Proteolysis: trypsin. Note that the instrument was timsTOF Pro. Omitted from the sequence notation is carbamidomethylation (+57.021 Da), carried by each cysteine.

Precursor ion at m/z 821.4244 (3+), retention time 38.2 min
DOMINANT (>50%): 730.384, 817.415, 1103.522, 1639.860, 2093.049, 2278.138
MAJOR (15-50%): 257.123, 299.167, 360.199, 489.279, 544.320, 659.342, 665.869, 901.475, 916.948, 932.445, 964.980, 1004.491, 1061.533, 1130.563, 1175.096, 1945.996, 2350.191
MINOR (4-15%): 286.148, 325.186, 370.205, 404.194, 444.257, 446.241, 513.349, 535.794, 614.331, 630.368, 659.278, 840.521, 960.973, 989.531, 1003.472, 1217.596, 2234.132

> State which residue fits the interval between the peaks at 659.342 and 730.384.
Peak-to-peak difference 71.042; matches alanine (A), residue mass 71.037.

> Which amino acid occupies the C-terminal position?
The residue is arginine (R).

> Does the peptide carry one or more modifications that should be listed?
The answer is no.

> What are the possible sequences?
LAGGAFIDDKGSLLTADSADIAGQR (0.99)

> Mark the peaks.
m/z 257.123: internal AGQ
m/z 286.148: y2-17
m/z 299.167: b4
m/z 360.199: y3
m/z 370.205: b5
m/z 544.320: y5
m/z 614.331: b13-18^2
m/z 630.368: b7
m/z 659.342: y6
m/z 730.384: y7
m/z 817.415: y8
m/z 916.948: y18^2
m/z 932.445: y9
m/z 964.980: y19-17^2
m/z 1003.472: y10
m/z 1130.563: y23-18^2
m/z 1175.096: y24^2
m/z 1217.596: y12
m/z 1945.996: y19
m/z 2093.049: y20
m/z 2278.138: y23